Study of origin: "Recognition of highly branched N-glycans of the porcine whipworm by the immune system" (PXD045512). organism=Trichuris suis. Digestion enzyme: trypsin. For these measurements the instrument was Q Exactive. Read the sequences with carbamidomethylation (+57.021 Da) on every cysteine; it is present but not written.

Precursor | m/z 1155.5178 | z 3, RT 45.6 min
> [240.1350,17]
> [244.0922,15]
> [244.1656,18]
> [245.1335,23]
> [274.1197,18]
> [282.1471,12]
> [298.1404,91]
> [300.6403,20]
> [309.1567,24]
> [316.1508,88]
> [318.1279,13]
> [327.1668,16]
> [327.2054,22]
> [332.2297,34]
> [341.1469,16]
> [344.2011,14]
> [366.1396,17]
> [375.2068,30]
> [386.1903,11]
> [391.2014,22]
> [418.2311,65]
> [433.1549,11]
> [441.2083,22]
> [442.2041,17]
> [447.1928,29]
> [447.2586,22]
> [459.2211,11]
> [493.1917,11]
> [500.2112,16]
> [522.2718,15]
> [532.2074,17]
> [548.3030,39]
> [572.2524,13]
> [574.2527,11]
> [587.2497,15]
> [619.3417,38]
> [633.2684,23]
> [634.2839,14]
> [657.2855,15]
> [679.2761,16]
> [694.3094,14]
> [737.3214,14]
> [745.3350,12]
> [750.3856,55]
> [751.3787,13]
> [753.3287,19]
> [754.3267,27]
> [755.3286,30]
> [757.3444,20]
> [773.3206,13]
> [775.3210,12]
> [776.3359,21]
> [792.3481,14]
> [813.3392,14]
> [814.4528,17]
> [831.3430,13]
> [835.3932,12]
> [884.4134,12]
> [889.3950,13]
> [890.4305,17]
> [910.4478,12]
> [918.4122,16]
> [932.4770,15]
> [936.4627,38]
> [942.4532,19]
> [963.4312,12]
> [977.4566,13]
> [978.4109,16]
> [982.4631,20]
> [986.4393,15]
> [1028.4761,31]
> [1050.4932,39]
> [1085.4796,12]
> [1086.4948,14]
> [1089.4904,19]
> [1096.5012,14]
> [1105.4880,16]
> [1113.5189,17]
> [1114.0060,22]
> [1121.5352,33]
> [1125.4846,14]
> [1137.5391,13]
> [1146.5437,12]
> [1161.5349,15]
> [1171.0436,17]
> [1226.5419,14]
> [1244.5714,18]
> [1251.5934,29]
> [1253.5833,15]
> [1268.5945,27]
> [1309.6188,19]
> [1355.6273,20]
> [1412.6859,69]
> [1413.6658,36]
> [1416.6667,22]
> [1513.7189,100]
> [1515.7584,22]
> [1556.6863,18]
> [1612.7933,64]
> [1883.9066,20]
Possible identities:
- DSIMWSEEFLGNGN[Deamidated]GDVVTGSFANWMATDGKK | highly likely, 90%
- DSIMWSEEFLGN[Deamidated]GNGDVVTGSFANWMATDGKK | less likely, 5%
The peaks do not settle the modification site.
Modified residues: deamidation on N14
Elemental formula: C151H222N38O52S2
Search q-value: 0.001
From protein: Tyrosinase copper-binding domain-containing protein (M513_03173, A0A085N949)
Residues: 230-261
Species: Trichuris suis
Stretches of unproven order: D1-I3, S6-L10, G13-N14, G15-V17, G30-K32
Fragment ions, assuming the first: 1513.7189 is y14+, 298.1404 is b3-H2O+, 316.1508 is b3+, 1412.6859 is y13+, 1612.7933 is y15+, 750.3856 is y7+, 1050.4932 is y9+, 548.3030 is y5+, 936.4627 is y8+, 619.3417 is y6+, 332.2297 is y3+, 1121.5352 is y10+, 1028.4761 is y20++, 447.1928 is b4+, 1251.5934 is y11-NH3+, 1268.5945 is y11+, 245.1335 is internal IM, 633.2684 is b5+, 1114.0060 is y22++, 447.2586 is y4+, 1416.6667 is y27++, 757.3444 is y14++, 1883.9066 is y18+, 1355.6273 is y12+, 942.4532 is y18++, 274.1197 is internal WS, 532.2074 is internal WSEE, 1105.4880 is y22-NH3++, 1161.5349 is y23-H2O++, 318.1279 is internal MW, 831.3430 is b7-H2O+, 1085.4796 is y21++, 493.1917 is internal SEEF